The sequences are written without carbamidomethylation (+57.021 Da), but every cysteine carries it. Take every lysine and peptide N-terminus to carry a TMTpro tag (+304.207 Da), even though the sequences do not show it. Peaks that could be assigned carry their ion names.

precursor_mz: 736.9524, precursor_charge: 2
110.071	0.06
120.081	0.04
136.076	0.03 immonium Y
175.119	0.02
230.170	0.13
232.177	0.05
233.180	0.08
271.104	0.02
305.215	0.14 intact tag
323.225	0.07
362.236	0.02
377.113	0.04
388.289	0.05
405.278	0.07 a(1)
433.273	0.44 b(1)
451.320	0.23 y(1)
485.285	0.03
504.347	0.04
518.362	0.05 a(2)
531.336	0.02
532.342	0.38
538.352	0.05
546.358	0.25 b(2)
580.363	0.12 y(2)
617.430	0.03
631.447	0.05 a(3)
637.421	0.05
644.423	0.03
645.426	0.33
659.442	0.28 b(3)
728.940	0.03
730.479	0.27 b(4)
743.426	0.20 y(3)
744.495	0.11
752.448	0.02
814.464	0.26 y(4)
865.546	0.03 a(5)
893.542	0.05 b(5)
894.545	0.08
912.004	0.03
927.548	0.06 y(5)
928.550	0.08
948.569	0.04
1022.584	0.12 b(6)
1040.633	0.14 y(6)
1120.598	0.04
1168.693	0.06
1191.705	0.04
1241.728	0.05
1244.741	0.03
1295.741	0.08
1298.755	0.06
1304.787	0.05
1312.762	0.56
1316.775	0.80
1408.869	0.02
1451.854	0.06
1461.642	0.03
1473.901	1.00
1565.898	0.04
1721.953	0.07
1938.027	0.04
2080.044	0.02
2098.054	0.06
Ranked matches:
  QLLAYEK 0.99
Modified residues: only the fixed ones; Chemical formula: C56[13C]14H115N11[15N]4O18; Theoretical neutral mass: 1471.8896 Da; Mass error: +0.5 ppm; Share of listed intensity explained: 36%; From protein: DCC-interacting protein 13-beta (Appl2, B4F779); Species: Rattus norvegicus; Neutral mass: 1471.890 Da

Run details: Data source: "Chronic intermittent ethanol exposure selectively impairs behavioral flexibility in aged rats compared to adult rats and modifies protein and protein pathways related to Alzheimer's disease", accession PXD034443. The sample was prepared from Rattus norvegicus. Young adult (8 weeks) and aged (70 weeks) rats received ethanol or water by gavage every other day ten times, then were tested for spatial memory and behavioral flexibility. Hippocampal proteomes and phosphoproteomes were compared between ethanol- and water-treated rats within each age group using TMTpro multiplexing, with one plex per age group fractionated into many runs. Conditions of this sample: material: hippocampus; time: aged (70 weeks old at start); tmt mix: ethanol gavage and water gavage rats; fraction: 11. Digestion of the proteins employed trypsin. Mass spectrometer: Q Exactive HF.